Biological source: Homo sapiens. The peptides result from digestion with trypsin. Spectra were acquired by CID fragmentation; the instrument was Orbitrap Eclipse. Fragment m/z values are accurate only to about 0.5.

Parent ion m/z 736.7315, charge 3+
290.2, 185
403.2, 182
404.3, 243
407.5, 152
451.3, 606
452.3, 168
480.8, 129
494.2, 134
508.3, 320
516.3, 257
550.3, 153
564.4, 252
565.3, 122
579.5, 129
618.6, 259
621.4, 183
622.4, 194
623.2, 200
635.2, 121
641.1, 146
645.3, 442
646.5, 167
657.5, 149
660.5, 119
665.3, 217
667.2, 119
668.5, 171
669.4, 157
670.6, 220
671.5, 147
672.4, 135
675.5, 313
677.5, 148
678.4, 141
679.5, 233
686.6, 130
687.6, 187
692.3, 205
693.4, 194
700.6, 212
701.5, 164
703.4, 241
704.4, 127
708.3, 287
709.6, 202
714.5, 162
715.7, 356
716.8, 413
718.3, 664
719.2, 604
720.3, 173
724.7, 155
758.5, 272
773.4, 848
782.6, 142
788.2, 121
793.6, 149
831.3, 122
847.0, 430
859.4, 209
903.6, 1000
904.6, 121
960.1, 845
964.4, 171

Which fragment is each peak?
- 290.2: y_2+ +DR
- 403.2: y_3+ +L
- 516.3: y_4+ +I
- 645.3: y_5+ +E
- 758.5: y_6+ +L
- 859.4: y_7+ +T
- 404.3: b_1+ +[TMTpro]-V
- 675.5: b_10++
- 782.6: b_12++ +TL
- 847.0: b_13++ +E
- 960.1: b_15++ +IL
- 716.8: b_11-H2O++
- 773.4: b_12-H2O++
- 646.5: y_5+ 13C

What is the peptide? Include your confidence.
1. [TMTpro]-VPASM[Oxidation]TAEELTLEILDR [firm]

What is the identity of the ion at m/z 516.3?
Peak at m/z 516.3, assigned y_4+: the last 4 residues (ILDR), charge 1+.